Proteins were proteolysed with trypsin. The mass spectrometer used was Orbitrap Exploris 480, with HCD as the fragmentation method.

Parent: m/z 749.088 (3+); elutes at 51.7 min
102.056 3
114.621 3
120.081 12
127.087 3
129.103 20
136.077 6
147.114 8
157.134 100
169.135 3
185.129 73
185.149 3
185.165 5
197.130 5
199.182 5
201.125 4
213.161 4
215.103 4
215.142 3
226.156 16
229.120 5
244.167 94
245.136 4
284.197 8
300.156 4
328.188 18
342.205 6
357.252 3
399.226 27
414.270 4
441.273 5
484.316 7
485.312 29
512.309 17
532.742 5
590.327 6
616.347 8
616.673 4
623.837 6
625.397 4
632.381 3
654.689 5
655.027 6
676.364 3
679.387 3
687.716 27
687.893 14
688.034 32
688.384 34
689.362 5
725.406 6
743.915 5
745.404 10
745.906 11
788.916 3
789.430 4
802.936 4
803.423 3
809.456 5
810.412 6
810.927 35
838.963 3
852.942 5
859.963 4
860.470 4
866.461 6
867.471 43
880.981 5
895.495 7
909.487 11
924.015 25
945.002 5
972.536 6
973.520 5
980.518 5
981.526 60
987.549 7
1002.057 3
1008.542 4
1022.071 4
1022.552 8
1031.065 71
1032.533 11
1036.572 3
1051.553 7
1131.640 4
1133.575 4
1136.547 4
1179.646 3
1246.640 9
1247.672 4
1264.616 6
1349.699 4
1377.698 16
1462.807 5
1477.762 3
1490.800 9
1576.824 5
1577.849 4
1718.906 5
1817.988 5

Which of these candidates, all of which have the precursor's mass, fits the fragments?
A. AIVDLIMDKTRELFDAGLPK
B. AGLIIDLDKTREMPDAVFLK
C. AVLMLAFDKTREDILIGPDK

Candidate A.

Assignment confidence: very high, 99%
Ion assignments:
| m/z | ion |
|---|---|
| 102.056 | E immonium |
| 120.081 | F immonium |
| 129.103 | y(1)-H2O |
| 147.114 | y(1) |
| 157.134 | a(2) |
| 185.129 | b(2) |
| 185.165 | internal IV-CO |
| 201.125 | internal DL-CO |
| 213.161 | internal IV |
| 215.103 | internal VD |
| 226.156 | y(2)-H2O |
| 229.120 | internal DL |
| 244.167 | y(2) |
| 284.197 | b(3) |
| 328.188 | internal IVD |
| 342.205 | internal DLI |
| 357.252 | y(3) |
| 399.226 | b(4) |
| 414.270 | y(4) |
| 441.273 | internal IVDL |
| 484.316 | a(5) |
| 485.312 | y(5) |
| 512.309 | b(5) |
| 623.837 | y(11) 2+ |
| 625.397 | b(6) |
| 654.689 | y(17) 3+ |
| 655.027 | y(17) 3+ 13C |
| 679.387 | y(12)-NH3 2+ |
| 687.893 | y(12) 2+ |
| 725.406 | y(19) 3+ |
| 745.404 | y(13) 2+ |
| 745.906 | y(13) 2+ 13C |
| 810.927 | y(14) 2+ |
| 867.471 | y(15) 2+ |
| 880.981 | b(15) 2+ |
| 924.015 | y(16) 2+ |
| 945.002 | b(17) 2+ |
| 981.526 | y(17) 2+ |
| 1022.071 | y(18)-H2O 2+ |
| 1022.552 | y(18)-NH3 2+ |
| 1031.065 | y(18) 2+ |